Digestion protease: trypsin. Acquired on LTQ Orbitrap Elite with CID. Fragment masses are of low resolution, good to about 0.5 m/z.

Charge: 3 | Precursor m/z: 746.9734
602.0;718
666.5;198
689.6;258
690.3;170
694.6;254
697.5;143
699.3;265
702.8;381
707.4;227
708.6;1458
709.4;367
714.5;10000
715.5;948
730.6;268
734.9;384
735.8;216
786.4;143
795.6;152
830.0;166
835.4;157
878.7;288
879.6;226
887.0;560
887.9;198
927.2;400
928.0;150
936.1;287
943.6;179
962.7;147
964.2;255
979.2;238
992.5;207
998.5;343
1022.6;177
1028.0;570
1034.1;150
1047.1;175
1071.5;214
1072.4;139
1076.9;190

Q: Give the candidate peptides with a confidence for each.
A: {"PSALNS[Phospho]EEETHEQSTEQDK": 0.85, "PSALNSEEET[Phospho]HEQSTEQDK": 0.10}

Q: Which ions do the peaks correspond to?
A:
  714.5 precursor-H3PO4^3
  708.6 y18-H2O^3
  602.0 y10^2
  1028.0 y17^2
  887.0 y15-H3PO4^2
  702.8 b12^2
  936.1 y15^2
  979.2 y17-H3PO4^2
  707.4 y6
  1071.5 y18^2
  992.5 y16^2